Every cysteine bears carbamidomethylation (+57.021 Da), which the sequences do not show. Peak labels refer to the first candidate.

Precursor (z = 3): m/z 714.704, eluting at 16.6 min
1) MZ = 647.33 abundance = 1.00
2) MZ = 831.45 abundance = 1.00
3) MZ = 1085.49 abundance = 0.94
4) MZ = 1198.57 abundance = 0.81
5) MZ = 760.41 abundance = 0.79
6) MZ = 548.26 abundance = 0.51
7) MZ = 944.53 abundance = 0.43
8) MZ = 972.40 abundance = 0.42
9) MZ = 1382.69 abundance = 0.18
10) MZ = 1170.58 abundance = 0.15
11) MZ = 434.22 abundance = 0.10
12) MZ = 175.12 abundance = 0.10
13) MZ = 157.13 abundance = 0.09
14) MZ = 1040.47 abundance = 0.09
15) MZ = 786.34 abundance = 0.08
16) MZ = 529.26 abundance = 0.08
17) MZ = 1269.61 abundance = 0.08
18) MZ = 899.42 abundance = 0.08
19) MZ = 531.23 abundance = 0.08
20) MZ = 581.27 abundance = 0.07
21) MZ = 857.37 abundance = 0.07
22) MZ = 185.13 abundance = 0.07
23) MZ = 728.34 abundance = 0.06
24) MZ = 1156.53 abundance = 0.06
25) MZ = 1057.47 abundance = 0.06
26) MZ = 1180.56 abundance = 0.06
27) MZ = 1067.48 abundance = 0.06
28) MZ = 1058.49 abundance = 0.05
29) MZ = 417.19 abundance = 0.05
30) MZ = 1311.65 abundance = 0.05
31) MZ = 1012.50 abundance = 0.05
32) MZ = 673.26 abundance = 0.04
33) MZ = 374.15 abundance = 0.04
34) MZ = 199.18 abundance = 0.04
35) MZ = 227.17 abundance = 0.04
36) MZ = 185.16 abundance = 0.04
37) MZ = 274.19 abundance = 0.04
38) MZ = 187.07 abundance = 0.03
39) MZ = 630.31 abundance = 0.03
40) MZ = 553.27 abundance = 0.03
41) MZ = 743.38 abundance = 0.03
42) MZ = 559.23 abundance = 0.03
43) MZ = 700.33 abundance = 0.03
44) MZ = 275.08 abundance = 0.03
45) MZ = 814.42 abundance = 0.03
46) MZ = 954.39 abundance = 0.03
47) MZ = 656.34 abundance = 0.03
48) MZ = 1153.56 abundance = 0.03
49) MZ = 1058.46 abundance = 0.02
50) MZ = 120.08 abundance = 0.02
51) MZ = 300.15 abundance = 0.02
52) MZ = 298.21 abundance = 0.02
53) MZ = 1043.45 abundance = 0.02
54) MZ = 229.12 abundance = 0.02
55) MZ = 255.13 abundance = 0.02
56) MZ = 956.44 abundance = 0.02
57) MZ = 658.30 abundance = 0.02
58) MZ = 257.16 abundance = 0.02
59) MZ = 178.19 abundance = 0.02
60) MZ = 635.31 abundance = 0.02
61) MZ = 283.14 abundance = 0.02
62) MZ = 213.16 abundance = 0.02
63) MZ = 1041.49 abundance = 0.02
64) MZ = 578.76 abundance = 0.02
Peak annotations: 175.12 (y1 +R); 274.19 (y2 +V); 434.22 (y3 +C); 548.26 (y4 +N); 647.33 (y5 +V); 760.41 (y6 +I); 831.45 (y7 +A); 944.53 (y8 +L); 187.07 (b2 +GE); 300.15 (b3 +L); 581.27 (b6 +SGH); 728.34 (b7 +F); 857.37 (b8 +E); 972.40 (b9 +D); 1085.49 (b10 +L); 1198.57 (b11 +L); 1311.65 (b12 +L); 1382.69 (b13 +A); 257.16 (y2-NH3); 417.19 (y3-NH3); 531.23 (y4-NH3); 630.31 (y5-NH3); 743.38 (y6-NH3); 814.42 (y7-NH3); 954.39 (b9-H2O); 1067.48 (b10-H2O); 1180.56 (b11-H2O); 553.27 (a6); 700.33 (a7); 1170.58 (a11); 157.13 (int(LA-CO)); 185.13 (int(LA)); 185.16 (int(IV-CO)); 199.18 (int(LL-CO)); 213.16 (int(IV)); 227.17 (int(LL)); 229.12 (int(DL)); 275.08 (int(NC)); 298.21 (int(LLA)); 374.15 (int(VNC)); 120.08 (imm. F)
Putative IDs:
1. GELSGHFEDLLLAIVNCVR, probability 99%
Elemental formula: C94H152N26O29S | Calculated monoisotopic mass: 2141.0939 Da | Backbone bonds with an ion: 15 of 18 | Stretches of unproven order: G1-E2, S4-H6

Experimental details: Proteolytic enzyme: trypsin. The peptides were measured on Orbitrap Fusion Lumos.